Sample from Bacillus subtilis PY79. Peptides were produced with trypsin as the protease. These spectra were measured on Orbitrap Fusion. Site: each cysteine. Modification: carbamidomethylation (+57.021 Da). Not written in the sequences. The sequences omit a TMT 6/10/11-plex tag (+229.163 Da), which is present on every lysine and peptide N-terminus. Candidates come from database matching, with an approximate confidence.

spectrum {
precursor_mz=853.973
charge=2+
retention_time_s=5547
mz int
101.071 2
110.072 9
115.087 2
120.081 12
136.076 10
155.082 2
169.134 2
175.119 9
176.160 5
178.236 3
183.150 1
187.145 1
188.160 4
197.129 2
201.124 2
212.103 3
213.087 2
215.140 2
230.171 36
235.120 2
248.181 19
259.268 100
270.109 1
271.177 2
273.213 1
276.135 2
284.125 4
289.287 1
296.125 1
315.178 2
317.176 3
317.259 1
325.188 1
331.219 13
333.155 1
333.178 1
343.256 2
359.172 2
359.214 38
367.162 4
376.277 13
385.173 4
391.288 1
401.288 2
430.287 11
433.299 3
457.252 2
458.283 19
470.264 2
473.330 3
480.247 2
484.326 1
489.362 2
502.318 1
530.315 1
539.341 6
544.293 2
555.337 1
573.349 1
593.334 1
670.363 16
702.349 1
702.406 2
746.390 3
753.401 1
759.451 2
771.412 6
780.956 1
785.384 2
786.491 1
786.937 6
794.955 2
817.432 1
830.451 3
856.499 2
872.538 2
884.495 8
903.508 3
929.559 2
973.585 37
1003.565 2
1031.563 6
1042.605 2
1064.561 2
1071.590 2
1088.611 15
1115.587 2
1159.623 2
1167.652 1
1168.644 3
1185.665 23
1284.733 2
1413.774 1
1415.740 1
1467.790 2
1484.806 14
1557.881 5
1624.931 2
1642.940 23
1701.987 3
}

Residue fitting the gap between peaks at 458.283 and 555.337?
The residue matching the gap of 97.054 is proline (P), residue mass 97.053.

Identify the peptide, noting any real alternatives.
EVPN[Deamidated]TLFQM[Oxidation]LLR (0.99)

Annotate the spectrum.
y1	175.119
y3	401.288
b1	359.214
b2	458.283
b3	555.337
b4	670.363
b5	771.412
b6	884.495
b7	1031.563
b8	1159.623
y2-NH3	271.177
y4-CH4SO	484.326
y4-H2O	530.315
y6-CH4SO	759.451
y7-CH4SO	872.538
y8-CH4SO	973.585
y9-CH4SO	1088.611
y10-CH4SO	1185.665
y11-CH4SO	1284.733
b5-H2O	753.401
a1	331.219
a2	430.287
a6	856.499
a7	1003.565
internal-PN[Deamidated]TLFQ	702.349
Imm-Q	101.071
Imm-F	120.081
cleaved tag	230.171

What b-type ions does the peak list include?
b1, b2, b3, b4, b5, b6, b7 and b8.

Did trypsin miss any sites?
No missed sites.

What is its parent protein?
Pyruvate carboxylase (pyc, Q9KWU4), residues 604 to 615.

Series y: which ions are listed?
y1 and y3.